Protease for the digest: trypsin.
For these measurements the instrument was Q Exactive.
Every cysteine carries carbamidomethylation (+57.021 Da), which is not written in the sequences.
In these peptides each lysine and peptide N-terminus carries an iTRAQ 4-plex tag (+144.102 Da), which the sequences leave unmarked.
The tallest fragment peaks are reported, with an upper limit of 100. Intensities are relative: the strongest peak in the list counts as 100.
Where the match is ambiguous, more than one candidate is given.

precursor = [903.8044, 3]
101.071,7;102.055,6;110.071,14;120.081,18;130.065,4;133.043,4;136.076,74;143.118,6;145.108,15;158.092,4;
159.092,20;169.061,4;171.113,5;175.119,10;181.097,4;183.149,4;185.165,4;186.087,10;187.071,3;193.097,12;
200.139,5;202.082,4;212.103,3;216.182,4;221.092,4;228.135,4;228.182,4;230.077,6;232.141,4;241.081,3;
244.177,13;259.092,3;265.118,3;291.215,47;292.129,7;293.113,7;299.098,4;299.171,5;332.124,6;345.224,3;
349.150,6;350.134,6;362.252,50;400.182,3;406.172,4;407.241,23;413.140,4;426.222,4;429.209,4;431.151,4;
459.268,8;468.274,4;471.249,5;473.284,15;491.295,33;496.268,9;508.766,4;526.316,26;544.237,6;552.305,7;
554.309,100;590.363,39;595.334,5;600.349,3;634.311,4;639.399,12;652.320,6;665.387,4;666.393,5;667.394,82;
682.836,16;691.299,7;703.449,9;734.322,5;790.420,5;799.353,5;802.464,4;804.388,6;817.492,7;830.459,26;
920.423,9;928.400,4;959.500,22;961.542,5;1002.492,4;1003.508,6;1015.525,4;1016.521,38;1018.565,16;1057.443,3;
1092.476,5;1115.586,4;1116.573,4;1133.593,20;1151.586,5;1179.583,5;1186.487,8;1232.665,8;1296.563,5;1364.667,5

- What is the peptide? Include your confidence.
  VYFIYEGYQGLVDGGSNIVEAK
Probability: 99%

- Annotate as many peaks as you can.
  b3 = 554.309, b4 = 667.394, imm(Y) = 136.076, y2 = 362.252, y1 = 291.215, y4 = 590.363, b7 = 1016.521, y3 = 491.295, a3 = 526.316, b5 = 830.459, b2 = 407.241, b6 = 959.500, y10 = 1133.593, imm(F) = 120.081, y9 = 1018.565, y3-H2O = 473.284, tag ion = 145.108, b1 = 244.177, a4 = 639.399, internal GY-CO = 193.097, internal QG = 186.087, y5 = 703.449, y11 = 1232.665, internal YQ = 292.129, y6 = 817.492, internal YE = 293.113, imm(Q) = 101.071, imm(E) = 102.055, internal YEG = 350.134, internal YEG-H2O = 332.124, internal GYQ = 349.150, internal GL-CO = 143.118, internal DGG = 230.077, internal NI-CO = 200.139, internal GL = 171.113, b8 = 1179.583, y8 = 961.542, a8 = 1151.586, internal QGL = 299.171, b10 = 1364.667, internal NI = 228.135, a1 = 216.182, internal GY = 221.092, a5 = 802.464, internal GYQG = 406.172, internal QG-CO = 158.092, internal SN = 202.082, y10-H2O = 1115.586, y10-NH3 = 1116.573, internal EG-H2O = 169.061, internal EG = 187.071, internal YE-CO = 265.118, y2-NH3 = 345.224